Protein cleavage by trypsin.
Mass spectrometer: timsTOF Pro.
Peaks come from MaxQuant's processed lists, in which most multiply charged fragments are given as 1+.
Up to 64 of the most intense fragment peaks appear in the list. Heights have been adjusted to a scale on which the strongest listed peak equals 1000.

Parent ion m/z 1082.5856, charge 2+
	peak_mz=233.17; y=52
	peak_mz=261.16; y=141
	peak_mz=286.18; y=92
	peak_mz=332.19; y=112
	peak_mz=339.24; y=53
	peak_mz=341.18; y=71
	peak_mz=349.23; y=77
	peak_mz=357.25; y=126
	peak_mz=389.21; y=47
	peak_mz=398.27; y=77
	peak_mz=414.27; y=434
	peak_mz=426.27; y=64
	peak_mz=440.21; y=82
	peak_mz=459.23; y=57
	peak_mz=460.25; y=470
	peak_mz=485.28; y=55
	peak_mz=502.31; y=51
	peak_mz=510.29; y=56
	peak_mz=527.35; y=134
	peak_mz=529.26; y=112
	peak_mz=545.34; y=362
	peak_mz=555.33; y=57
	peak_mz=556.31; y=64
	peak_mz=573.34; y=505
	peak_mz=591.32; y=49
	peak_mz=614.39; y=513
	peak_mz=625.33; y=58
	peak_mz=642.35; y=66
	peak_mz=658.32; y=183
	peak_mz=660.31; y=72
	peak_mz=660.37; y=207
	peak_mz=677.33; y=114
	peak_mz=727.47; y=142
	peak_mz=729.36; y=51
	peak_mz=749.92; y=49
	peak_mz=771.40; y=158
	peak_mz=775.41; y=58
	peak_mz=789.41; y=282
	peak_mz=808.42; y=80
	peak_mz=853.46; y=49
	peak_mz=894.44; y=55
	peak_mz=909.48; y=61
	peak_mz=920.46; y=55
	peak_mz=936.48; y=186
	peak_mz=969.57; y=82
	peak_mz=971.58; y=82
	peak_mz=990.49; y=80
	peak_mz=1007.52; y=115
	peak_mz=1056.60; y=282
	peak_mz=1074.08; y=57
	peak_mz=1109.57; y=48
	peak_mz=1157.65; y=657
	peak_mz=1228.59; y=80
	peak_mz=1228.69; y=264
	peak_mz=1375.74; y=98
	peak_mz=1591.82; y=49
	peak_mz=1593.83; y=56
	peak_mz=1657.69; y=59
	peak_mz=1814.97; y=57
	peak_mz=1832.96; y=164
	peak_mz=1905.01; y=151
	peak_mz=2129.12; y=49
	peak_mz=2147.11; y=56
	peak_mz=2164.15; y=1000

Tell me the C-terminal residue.
It is lysine (K).

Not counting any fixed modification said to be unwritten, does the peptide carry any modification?
No reportable modification.

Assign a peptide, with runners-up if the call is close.
FLAQLSEFATSNQISLGPLK (99%)

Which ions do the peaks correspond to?
261.16 = b2, 332.19 = b3, 339.24 = y3-H2O, 357.25 = y3, 414.27 = y4, 426.27 = LAQL internal, 460.25 = b4, 527.35 = y5, 545.34 = a5, 555.33 = b5-H2O, 556.31 = b5-NH3, 573.34 = b5, 614.39 = y6, 642.35 = b6-H2O, 660.37 = b6, 727.47 = y7, 771.40 = b7-H2O, 789.41 = b7, 936.48 = b8, 969.57 = y9, 990.49 = b9-NH3, 1007.52 = b9, 1056.60 = y10, 1074.08 = precursor-NH3²⁺, 1157.65 = y11, 1228.69 = y12, 1375.74 = y13, 1591.82 = y15, 1814.97 = y17-H2O, 1832.96 = y17, 2164.15 = precursor